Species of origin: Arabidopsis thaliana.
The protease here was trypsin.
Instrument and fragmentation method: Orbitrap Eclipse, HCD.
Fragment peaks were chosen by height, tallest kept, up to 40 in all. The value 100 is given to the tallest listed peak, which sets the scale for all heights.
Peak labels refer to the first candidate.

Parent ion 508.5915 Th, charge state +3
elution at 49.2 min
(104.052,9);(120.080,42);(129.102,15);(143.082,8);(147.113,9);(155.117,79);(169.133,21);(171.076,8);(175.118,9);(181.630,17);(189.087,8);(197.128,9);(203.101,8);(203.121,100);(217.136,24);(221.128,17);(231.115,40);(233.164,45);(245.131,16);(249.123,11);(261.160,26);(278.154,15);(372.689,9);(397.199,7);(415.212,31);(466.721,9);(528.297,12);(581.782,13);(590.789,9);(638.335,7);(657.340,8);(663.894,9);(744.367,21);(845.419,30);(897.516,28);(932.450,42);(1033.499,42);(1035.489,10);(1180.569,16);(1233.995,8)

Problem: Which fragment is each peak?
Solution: 147.113 -> y_1 +K, 278.154 -> y_2 +M, 415.212 -> y_3 +H, 528.297 -> y_4 +I, 657.340 -> y_5 +E, 744.367 -> y_6 +S, 372.689 -> y_6++, 845.419 -> y_7 +T, 932.450 -> y_8 +S, 1033.499 -> y_9 +T, 1180.569 -> y_10 +F, 590.789 -> y_10++, 231.115 -> b_2 +VM, 129.102 -> y_1-H2O, 397.199 -> y_3-H2O, 581.782 -> y_10-H2O++, 203.121 -> a_2, 171.076 -> int. TS-H2O, 189.087 -> int. TS, 217.136 -> int. ML-CO, 221.128 -> int. FT-CO, 233.164 -> int. LF-CO, 245.131 -> int. ML, 249.123 -> int. FT, 261.160 -> int. LF, 104.052 -> imm. M, 120.080 -> imm. F

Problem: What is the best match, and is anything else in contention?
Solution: VMLFTSTSEIHMK
Probability correct: 99%

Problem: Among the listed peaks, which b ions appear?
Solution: b2.

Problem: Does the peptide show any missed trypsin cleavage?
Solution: None were missed.

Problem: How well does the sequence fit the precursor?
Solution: Theoretical m/z = 508.5914, thus error = +0.2 ppm.